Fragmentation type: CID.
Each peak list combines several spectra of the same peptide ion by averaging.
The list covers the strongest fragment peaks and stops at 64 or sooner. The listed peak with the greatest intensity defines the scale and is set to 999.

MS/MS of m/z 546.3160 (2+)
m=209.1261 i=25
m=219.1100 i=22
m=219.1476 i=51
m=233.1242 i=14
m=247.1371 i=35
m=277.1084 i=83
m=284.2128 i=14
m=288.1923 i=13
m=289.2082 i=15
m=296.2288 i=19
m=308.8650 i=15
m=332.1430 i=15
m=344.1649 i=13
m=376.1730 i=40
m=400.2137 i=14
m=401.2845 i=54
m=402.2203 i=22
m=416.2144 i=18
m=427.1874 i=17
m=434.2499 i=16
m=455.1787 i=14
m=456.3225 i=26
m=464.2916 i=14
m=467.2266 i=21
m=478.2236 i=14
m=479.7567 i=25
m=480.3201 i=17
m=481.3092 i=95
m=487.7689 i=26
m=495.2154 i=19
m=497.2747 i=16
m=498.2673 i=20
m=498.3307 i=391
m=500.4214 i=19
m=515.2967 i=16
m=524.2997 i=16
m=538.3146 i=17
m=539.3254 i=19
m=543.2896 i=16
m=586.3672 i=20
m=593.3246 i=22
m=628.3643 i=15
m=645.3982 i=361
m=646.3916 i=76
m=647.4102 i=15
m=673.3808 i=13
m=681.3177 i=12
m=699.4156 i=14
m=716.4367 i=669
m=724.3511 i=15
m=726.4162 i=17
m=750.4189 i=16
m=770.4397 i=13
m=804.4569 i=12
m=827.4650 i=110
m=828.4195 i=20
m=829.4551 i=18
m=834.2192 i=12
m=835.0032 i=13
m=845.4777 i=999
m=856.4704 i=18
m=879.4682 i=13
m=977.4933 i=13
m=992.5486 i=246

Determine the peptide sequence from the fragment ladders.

The precursor at m/z 546.3160, charge 2+, has a neutral mass of 1090.617 Da.

y ions read from the C-terminal end; the starting point is water plus a proton (19.018):
y2 288.1923: +269.1745 = a gap (could be L/I + R, in either order)
y3 401.2845: +113.0922 = L/I
y4 498.3307: +97.0462 = P
y5 645.3982: +147.0675 = F
y6 716.4367: +71.0385 = A
y7 845.4777: +129.0410 = E
y8 992.5486: +147.0709 = F
How far from the last y ion to MH+? 99.08 = V

Starting from a proton (1.007), the b series reads from the N-terminus:
b2 247.1371: +246.1298 = a gap (could be F + V, in either order)
b3 376.1730: +129.0359 = E

These singly charged ions give only part of the sequence: VFEAFPL(269.1745 Da). Any L could be I.

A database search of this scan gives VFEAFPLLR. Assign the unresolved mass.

269.1745 Da is LR, whose residues add up to 269.185.
The peptide's calculated mass is 1090.618 Da.

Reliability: 99%
Matched peaks: 219.1100 internal AF; 219.1476 a2; 247.1371 b2; 288.1923 y2; 376.1730 b3; 401.2845 y3; 480.3201 y4-H2O; 481.3092 y4-NH3; 487.7689 y8-H2O(2+); 495.2154 internal FEAF; 498.3307 y4; 628.3643 y5-NH3; 645.3982 y5; 646.3916 y5 13C; 699.4156 y6-NH3; 716.4367 y6; 827.4650 y7-H2O; 828.4195 y7-NH3; 845.4777 y7; 992.5486 y8